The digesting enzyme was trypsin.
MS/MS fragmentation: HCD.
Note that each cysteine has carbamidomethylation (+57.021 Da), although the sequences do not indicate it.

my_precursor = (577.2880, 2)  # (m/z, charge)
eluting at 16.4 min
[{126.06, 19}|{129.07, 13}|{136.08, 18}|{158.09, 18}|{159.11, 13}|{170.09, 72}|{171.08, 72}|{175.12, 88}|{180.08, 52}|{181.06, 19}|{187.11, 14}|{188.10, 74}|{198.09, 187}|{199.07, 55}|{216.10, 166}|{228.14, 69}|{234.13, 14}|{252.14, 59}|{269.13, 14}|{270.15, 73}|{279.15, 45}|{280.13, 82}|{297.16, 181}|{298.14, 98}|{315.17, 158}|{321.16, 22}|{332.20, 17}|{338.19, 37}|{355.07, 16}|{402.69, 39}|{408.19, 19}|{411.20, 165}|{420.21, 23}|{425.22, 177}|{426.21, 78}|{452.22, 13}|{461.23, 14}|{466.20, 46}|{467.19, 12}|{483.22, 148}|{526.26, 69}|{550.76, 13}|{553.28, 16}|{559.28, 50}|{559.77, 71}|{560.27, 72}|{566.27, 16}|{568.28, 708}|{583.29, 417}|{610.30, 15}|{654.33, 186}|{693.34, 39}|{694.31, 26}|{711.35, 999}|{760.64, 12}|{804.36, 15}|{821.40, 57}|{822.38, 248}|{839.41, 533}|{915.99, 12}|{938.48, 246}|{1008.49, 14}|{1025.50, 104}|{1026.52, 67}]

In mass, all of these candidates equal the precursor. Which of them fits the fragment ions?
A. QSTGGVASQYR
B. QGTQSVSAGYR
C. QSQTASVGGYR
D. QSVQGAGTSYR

(D)
Matched b and y fragment ions: 6 for A, 4 for B, 5 for C and 13 for D.

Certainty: confident
Interpreted peaks: 175.12 [y1+] | 338.19 [y2+] | 425.22 [y3+] | 526.26 [y4+] | 583.29 [y5+] | 654.33 [y6+] | 711.35 [y7+] | 839.41 [y8+] | 420.21 [y8++] | 938.48 [y9+] | 1025.50 [y10+] | 216.10 [b2+] | 315.17 [b3+] | 158.09 [y1-NH3+] | 321.16 [y2-NH3+] | 408.19 [y3-NH3+] | 566.27 [y5-NH3+] | 693.34 [y7-H2O+] | 821.40 [y8-H2O+] | 822.38 [y8-NH3+] | 411.20 [y8-H2O++] | 461.23 [y9-NH3++] | 1008.49 [y10-NH3+] | 198.09 [b2-H2O+] | 199.07 [b2-NH3+] | 297.16 [b3-H2O+] | 298.14 [b3-NH3+] | 483.22 [b5-NH3+] | 553.28 [b6-H2O+] | 610.30 [b7-H2O+] | 188.10 [a2+] | 568.28 [precursor-H2O++] | 129.07 [int. GA] | 159.11 [int. SV-CO] | 187.11 [int. SV] | 228.14 [int. VQ] | 136.08 [imm(Y)]